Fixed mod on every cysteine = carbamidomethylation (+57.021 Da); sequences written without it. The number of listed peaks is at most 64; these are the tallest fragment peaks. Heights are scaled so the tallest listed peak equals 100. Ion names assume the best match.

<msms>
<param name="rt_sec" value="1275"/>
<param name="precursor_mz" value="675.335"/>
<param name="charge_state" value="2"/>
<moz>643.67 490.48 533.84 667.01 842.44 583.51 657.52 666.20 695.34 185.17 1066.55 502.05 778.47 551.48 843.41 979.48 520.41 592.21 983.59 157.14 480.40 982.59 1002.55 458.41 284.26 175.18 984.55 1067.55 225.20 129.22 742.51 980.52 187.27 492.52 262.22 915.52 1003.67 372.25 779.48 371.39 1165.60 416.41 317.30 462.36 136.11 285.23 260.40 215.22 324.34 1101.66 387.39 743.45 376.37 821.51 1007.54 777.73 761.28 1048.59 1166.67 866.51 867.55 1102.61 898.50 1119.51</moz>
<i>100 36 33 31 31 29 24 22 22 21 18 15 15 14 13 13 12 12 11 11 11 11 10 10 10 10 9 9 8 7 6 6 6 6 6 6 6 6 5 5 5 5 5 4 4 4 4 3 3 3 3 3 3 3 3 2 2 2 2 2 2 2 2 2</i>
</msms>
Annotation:
175.18 → y1
551.48 → y4
695.34 → y6
842.44 → y7
979.48 → y8
490.48 → y8(2+)
1066.55 → y9
533.84 → y9(2+)
1165.60 → y10
583.51 → y10(2+)
185.17 → b2
284.26 → b3
371.39 → b4
742.51 → b7
1048.59 → y9-H2O
480.40 → a5
157.14 → a2 or y1-H2O
666.20 → precursor-H2O(2+)
743.45 → b7+i
843.41 → y7+i
980.52 → y8+i
1067.55 → y9+i
1166.67 → y10+i
Possible identities:
1. ALVSHFSGM(+15.99)TQR, probability 0.99
Modifications: oxidation on M9
Molecular formula: C57H92N18O18S
Calculated mass: 1348.6558 Da
Cleavages seen: 8 of 11

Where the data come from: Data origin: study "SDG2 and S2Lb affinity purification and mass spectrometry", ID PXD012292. Derived from Arabidopsis thaliana. Conditions of this sample: material: seedlings; time: 10 days old. The enzyme used for digestion was trypsin. Instrument for these spectra: Orbitrap Fusion. MS2 resolution: low (0.5 m/z tolerance).